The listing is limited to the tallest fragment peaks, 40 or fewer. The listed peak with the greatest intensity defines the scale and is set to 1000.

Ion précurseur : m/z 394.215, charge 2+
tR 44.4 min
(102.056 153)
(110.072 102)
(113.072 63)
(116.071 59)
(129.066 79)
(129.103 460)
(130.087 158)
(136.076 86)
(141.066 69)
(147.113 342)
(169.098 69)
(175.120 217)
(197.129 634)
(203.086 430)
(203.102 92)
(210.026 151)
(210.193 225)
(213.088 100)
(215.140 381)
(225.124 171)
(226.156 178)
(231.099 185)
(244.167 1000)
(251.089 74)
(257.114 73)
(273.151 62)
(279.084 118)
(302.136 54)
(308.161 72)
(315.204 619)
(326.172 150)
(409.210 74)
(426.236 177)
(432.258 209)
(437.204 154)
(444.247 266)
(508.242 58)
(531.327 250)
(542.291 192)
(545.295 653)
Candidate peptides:
- ELTEAPK, very strong
Mods: none; Monoisotopic mass: 786.4123 Da; Cleavages seen: 5 of 6; Residues the ladder does not order: E1-L2
Peak labels: 102.056 a1+ | 129.103 y1-H2O+ | 130.087 y1-NH3+ | 147.113 y1+ | 169.098 internal-AP | 203.102 internal-TE-CO | 213.088 internal-TE-H2O | 215.140 a2+ | 225.124 b2-H2O+ | 226.156 y2-H2O+ | 231.099 internal-TE | 244.167 y2+ | 273.151 y5++ | 302.136 internal-TEA | 315.204 y3+ | 326.172 b3-H2O+ | 426.236 y4-H2O+ | 444.247 y4+ | 545.295 y5+

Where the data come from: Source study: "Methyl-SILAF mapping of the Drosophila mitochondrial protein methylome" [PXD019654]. Source species: Drosophila melanogaster. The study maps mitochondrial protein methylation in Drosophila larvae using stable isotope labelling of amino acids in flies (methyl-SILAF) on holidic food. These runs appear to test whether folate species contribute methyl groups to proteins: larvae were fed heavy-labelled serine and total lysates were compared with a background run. The digesting enzyme was trypsin. Fragmented using HCD.